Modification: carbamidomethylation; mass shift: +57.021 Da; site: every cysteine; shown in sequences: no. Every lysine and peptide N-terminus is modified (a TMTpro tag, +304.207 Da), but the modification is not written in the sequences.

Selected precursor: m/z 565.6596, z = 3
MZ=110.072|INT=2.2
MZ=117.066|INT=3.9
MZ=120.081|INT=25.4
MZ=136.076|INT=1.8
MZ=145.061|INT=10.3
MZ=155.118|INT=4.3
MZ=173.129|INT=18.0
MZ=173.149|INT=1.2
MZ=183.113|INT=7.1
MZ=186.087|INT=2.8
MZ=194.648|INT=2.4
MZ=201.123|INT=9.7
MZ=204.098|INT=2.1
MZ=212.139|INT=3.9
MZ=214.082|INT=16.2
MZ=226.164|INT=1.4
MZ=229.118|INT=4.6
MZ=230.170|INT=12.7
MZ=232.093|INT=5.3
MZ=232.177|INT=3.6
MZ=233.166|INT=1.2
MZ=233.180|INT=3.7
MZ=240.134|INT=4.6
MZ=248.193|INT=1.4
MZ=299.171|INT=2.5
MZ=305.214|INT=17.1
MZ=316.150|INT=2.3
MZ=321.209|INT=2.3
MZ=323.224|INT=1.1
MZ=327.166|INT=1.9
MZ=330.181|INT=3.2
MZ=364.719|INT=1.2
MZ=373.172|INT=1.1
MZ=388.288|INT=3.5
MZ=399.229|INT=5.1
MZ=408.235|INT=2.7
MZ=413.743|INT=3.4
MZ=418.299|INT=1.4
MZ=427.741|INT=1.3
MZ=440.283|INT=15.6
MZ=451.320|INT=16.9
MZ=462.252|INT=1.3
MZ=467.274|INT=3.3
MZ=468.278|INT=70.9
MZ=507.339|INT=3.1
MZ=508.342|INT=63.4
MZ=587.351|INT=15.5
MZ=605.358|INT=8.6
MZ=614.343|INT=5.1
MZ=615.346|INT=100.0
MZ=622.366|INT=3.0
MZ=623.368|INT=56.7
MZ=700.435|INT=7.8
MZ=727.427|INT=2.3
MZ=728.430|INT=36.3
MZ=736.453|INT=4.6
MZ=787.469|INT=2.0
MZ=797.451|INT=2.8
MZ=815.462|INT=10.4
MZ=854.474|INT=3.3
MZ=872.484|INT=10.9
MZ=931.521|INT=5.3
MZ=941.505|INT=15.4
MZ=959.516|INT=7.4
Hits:
1) YFLSGSLDGK [99%]
Modifications: only the fixed ones
Elemental formula: C66[13C]14H125N13[15N]4O22
Theoretical neutral mass: 1693.9536 Da
Mass error: +2.0 ppm
Intensity explained: 87%
Backbone bonds with an ion: 9 of 9
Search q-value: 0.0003
Protein's organism: Homo sapiens
Precursor neutral mass: 1693.957 Da
What each peak is:
* 117.066 = int. SG-CO
* 120.081 = imm(F)
* 136.076 = imm(Y)
* 145.061 = int. SG
* 173.129 = int. LS-CO
* 183.113 = int. LS-H2O
* 201.123 = int. LS
* 214.082 = int. SGS-H2O
* 226.164 = y1^2
* 229.118 = int. LD
* 232.093 = int. SGS
* 305.214 = cleaved tag
* 316.150 = int. SLD
* 373.172 = int. GSLD
* 440.283 = a1
* 451.320 = y1
* 468.278 = b1
* 508.342 = y2
* 587.351 = a2
* 605.358 = y3-H2O
* 614.343 = y9^2
* 615.346 = b2
* 623.368 = y3
* 700.435 = a3
* 728.430 = b3
* 736.453 = y4
* 787.469 = a4
* 797.451 = b4-H2O
* 815.462 = b4
* 854.474 = b5-H2O
* 872.484 = b5
* 931.521 = a6
* 941.505 = b6-H2O
* 959.516 = b6

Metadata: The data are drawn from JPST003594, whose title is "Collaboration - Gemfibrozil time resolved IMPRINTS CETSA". The sample was taken from Homo sapiens. Sample conditions: strain: PC3; fraction: 18. The digest was prepared with trypsin. The fragmentation method was HCD, and the measurements were made on Q Exactive.